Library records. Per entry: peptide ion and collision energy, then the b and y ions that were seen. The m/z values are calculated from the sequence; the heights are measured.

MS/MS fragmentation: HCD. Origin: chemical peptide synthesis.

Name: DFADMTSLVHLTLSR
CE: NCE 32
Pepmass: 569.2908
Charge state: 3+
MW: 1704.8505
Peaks
(1257.698, 20) y11
(1126.658, 150) y10
(1025.610, 290) y9
(938.578, 150) y8
(825.494, 530) y7
(726.426, 1000) y6
(722.385, 660) y13^2
(686.866, 500) y12^2
(629.353, 400) y11^2
(589.367, 370) y5
(563.833, 520) y10^2
(513.309, 250) y9^2
(476.283, 340) y4
(469.793, 100) y8^2
(449.167, 110) b4
(413.251, 110) y7^2
(375.235, 110) y3
(363.716, 260) y6^2
(334.140, 210) b3
(263.103, 800) b2
(262.151, 80) y2
(175.119, 200) y1

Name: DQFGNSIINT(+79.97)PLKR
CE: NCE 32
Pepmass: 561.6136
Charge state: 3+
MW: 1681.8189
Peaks
(1034.576, 60) y8
(921.492, 230) y7
(808.408, 170) y6
(720.374, 220) y12^2
(646.840, 160) y11^2
(618.329, 70) y10^2
(561.308, 1000) y9^2
(513.351, 200) y4
(461.250, 110) y7^2
(404.707, 40) y6^2
(257.179, 60) y4^2
(244.093, 430) b2
(175.119, 180) y1

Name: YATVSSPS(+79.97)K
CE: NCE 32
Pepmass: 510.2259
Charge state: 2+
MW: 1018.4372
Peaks
(856.381, 140) y8
(785.344, 550) y7
(684.296, 180) y6
(585.228, 370) y5
(498.196, 100) y4
(411.164, 140) y3
(336.155, 280) b3
(293.118, 40) y5^2
(235.108, 1000) b2
(147.113, 100) y1

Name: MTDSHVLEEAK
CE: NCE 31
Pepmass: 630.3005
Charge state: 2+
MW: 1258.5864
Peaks
(1128.553, 180) y10
(1113.488, 130) b10
(1042.451, 500) b9
(1027.505, 560) y9
(913.408, 180) b8
(912.479, 370) y8
(825.446, 420) y7
(784.366, 190) b7
(688.388, 410) y6
(671.282, 550) b6
(589.319, 670) y5
(572.213, 150) b5
(564.780, 730) y10^2
(514.256, 190) y9^2
(476.235, 130) y4
(456.743, 480) y8^2
(413.227, 220) y7^2
(347.193, 180) y3
(233.095, 150) b2
(218.150, 840) y2
(147.113, 1000) y1

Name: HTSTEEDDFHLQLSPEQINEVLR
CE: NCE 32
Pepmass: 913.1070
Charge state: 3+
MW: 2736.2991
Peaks
(1675.913, 29) y14
(1538.854, 232) y13
(1425.770, 362) y12
(1312.544, 29) b11
(1300.627, 72) y22^2
(1297.711, 449) y11
(1250.104, 87) y21^2
(1206.588, 29) y20^2
(1199.460, 72) b10
(1184.627, 812) y10
(1097.595, 1000) y9
(1062.401, 449) b9
(1000.542, 72) y8
(969.508, 29) y16^2
(915.333, 246) b8
(911.994, 58) y15^2
(871.500, 145) y7
(869.389, 14) b15^2
(838.460, 87) y14^2
(820.863, 58) b14^2
(800.306, 58) b7
(777.347, 87) b13^2
(743.441, 101) y6
(720.805, 319) b12^2
(685.279, 43) b6
(656.776, 232) b11^2
(630.357, 116) y5
(600.234, 580) b10^2
(592.817, 14) y10^2
(556.236, 43) b5
(549.301, 72) y9^2
(516.314, 29) y4
(387.271, 87) y3
(326.146, 29) b3
(288.203, 43) y2
(239.114, 652) b2
(175.119, 116) y1

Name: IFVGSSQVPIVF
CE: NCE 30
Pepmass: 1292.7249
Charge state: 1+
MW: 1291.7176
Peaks
(818.441, 800) b8
(719.372, 1000) b7
(591.314, 120) b6
(574.360, 200) y5
(504.282, 220) b5
(475.292, 660) y4
(417.250, 170) b4
(360.228, 290) b3
(265.155, 300) y2
(261.160, 590) b2

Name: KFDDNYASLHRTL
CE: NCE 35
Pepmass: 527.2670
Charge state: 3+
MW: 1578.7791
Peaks
(1189.596, 20) y10
(1074.569, 30) y9
(960.526, 70) y8
(941.400, 40) b8
(854.368, 40) b7
(797.463, 470) y7
(783.331, 210) b6
(726.426, 1000) y6
(652.815, 110) y11^2
(639.394, 350) y5
(620.267, 340) b5
(596.275, 20) b10^2
(595.302, 70) y10^2
(537.788, 50) y9^2
(526.310, 930) y4
(506.225, 100) b4
(480.767, 50) y8^2
(471.204, 20) b8^2
(427.688, 10) b7^2
(399.235, 80) y7^2
(391.198, 80) b3
(389.251, 320) y3
(363.716, 140) y6^2
(320.200, 100) y5^2
(310.637, 20) b5^2
(276.171, 70) b2
(263.658, 300) y4^2
(233.150, 40) y2
(132.102, 20) y1

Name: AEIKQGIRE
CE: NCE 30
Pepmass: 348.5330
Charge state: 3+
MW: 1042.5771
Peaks
(730.421, 300) y6
(602.326, 1000) y5
(486.777, 30) y8^2
(474.267, 620) y4
(422.256, 80) y7^2
(417.246, 60) y3
(365.714, 450) y6^2
(304.162, 130) y2
(201.087, 220) b2
(148.060, 60) y1

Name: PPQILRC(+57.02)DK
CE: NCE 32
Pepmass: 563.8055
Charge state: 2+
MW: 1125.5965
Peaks
(1029.551, 260) y8
(980.498, 20) b8
(932.498, 150) y7
(804.440, 190) y6
(691.356, 100) y5
(578.271, 40) y4
(515.279, 1000) y8^2
(490.753, 210) b8^2
(466.753, 100) y7^2
(436.255, 20) b4
(422.170, 20) y3
(323.171, 40) b3
(195.113, 50) b2
(147.113, 50) y1

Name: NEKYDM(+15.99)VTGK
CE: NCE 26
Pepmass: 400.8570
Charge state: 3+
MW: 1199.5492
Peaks
(829.376, 240) y7
(797.313, 20) b6
(666.313, 160) y6
(650.278, 70) b5
(551.286, 100) y5
(543.760, 140) y9^2
(535.251, 120) b4
(479.239, 330) y8^2
(415.192, 210) y7^2
(404.250, 450) y4
(399.160, 20) b6^2
(333.660, 10) y6^2
(325.643, 20) b5^2
(305.182, 1000) y3
(276.147, 70) y5^2
(268.129, 60) b4^2
(244.093, 80) b2
(204.134, 340) y2
(202.629, 20) y4^2
(153.095, 20) y3^2
(147.113, 150) y1